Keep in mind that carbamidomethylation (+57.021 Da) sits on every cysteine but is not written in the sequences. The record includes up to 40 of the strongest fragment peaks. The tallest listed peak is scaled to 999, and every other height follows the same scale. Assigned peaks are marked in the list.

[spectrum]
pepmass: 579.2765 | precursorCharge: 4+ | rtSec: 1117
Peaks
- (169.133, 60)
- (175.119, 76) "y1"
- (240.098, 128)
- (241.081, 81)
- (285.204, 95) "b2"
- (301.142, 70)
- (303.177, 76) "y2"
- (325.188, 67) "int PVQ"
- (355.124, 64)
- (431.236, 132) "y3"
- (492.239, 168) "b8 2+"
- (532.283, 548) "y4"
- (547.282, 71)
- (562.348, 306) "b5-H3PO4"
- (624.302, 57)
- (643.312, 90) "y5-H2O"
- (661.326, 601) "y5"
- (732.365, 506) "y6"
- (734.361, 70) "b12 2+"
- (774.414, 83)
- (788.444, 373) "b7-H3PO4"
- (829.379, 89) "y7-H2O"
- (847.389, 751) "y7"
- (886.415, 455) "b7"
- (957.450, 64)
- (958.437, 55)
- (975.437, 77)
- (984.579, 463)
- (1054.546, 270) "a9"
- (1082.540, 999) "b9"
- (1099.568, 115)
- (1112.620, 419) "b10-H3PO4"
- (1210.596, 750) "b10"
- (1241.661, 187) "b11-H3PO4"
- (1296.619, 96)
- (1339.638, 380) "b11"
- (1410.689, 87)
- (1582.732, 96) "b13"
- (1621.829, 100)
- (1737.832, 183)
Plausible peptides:
  RKPPT[Phospho]PEPVQEQDAETQQR (prob. 0.99)
PTMs: phosphorylation on T5; Elemental formula: C93H153N30O37P; Bond coverage: 13 of 18; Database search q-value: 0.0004

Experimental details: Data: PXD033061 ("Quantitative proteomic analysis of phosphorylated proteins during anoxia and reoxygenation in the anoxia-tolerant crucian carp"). The origin of the sample is Carassius carassius. Experimental condition: material: brain; extract: phosphopeptides (TiO2 enrichment). The proteins underwent trypsin digestion. Acquired on Q Exactive.